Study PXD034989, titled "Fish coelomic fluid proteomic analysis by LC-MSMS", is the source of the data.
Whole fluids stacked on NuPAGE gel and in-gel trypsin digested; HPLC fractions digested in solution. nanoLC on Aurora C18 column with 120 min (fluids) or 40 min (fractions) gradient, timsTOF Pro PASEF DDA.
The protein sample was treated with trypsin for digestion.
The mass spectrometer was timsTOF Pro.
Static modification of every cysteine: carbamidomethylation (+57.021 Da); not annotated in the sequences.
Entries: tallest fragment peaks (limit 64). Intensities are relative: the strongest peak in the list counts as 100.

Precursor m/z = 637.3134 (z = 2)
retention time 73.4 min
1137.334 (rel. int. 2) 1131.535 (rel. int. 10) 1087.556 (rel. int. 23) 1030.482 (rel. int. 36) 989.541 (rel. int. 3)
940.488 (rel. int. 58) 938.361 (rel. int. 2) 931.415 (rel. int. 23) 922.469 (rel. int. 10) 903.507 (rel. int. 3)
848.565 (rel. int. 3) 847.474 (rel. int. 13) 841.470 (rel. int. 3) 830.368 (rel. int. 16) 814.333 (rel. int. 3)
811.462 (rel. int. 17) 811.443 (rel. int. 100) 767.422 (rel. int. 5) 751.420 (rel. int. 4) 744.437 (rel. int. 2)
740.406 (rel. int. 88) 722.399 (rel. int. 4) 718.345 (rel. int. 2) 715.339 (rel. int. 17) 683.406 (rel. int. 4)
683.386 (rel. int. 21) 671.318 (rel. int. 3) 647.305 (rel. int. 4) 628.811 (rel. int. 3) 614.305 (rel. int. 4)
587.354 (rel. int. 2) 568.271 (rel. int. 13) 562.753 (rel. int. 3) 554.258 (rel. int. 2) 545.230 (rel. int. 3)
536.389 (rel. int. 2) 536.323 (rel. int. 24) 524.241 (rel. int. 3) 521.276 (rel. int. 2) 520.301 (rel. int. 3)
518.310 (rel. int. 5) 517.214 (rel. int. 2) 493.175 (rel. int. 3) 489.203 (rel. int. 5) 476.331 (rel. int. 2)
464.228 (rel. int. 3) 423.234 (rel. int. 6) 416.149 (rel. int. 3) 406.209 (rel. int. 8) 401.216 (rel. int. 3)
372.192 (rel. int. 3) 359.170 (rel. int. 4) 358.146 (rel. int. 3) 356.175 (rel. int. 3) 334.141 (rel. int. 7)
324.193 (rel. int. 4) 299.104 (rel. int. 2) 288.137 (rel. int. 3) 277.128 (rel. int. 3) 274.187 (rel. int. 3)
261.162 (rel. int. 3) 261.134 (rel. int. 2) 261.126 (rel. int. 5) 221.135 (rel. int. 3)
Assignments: y3 +TFR = 423.23 | y4 +I = 536.32 | y5 +F = 683.39 | y6 +G = 740.41 | y7 +A = 811.44 | y8 +E = 940.49 | y9 +F = 1087.56 | b3 +GEF = 334.14 | y3-NH3 = 406.21 | y4-H2O = 518.31 | y6-H2O = 722.40 | y8-H2O = 922.47 | internal-FI = 261.16
Hits:
  GEFEAGFITFR (very strong, 99%)
Elemental formula: C60H84N14O17; Theoretical neutral mass: 1272.6139 Da; Matched intensity: 57%; Bond coverage: 7 of 10; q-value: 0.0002; From protein: Intelectin 1 (LOC116040417, A0A8C9ZZQ2); Observed mass: 1272.612 Da; Order not shown by the fragments: G1-E2, T9-R11